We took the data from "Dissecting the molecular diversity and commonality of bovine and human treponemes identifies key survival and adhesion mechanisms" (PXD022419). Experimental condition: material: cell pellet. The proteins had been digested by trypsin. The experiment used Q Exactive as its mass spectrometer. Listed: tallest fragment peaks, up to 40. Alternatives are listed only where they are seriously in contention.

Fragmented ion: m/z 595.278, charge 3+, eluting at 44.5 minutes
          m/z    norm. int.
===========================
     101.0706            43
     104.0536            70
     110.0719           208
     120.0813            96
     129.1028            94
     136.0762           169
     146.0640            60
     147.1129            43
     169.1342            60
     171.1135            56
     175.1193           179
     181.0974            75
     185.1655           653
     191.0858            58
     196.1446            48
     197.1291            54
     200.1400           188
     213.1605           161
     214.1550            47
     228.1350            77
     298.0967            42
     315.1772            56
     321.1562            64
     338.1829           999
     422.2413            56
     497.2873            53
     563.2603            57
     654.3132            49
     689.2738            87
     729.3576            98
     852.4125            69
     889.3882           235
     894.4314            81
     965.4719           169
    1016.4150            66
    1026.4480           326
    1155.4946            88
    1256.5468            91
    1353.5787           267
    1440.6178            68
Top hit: VIMSPTEHC[Carbamidomethyl]YLDYR (confidence 0.99)
Mods: carbamidomethylation on C9 | Elemental formula: C78H118N20O24S2 | Monoisotopic mass: 1782.8069 Da | Share of listed intensity explained: 63% | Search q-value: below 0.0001 | Observed mass: 1782.812 Da | Residues the ladder does not order: V1-I2, S4-P5, Y10-D12
Explained peaks: 104.05 [immonium M]; 110.07 [immonium H]; 136.08 [immonium Y]; 175.12 [y1]; 185.17 [a2]; 213.16 [b2]; 298.10 [int(HC[Carbamidomethyl])]; 321.16 [y2-17]; 338.18 [y2]; 729.36 [y5]; 889.39 [y6]; 1026.45 [y7]; 1155.49 [y8]; 1256.55 [y9]; 1440.62 [y11]